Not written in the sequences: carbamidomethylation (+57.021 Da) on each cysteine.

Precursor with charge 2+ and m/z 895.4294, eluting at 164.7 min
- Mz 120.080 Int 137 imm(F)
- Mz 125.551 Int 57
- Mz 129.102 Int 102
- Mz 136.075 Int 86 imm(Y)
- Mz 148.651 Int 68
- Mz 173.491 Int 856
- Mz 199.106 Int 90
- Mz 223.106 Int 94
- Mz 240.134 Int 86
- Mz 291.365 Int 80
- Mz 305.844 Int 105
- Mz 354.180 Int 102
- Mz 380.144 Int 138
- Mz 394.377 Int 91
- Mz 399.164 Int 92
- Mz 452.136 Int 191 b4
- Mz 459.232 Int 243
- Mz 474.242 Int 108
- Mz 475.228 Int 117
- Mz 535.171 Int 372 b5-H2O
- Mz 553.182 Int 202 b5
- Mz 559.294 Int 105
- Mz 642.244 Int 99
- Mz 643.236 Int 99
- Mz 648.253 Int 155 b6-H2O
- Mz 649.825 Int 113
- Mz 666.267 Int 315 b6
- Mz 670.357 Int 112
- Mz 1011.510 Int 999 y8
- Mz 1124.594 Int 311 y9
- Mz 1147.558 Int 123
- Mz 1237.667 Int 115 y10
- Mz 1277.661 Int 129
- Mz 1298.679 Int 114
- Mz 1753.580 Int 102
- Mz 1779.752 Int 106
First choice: CHGN(-17.03)TLLPQFLGMYR
Match probability: 40%
Competing matches: another sequence or form (confidence 60%)
Neutral mass: 1788.844 Da

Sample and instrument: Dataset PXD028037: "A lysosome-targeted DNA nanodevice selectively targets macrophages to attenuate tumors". Species sampled: Mus musculus. Cells lysed in 4% sodium deoxycholate, reduced with DTT, alkylated with iodoacetamide, trypsin digested overnight, SDC removed by TFA precipitation, desalted on Oasis HLB µElution plate; LC-MS/MS on Orbitrap Fusion Lumos. Digestion: trypsin. Instrument = Orbitrap Fusion Lumos; fragmentation = HCD.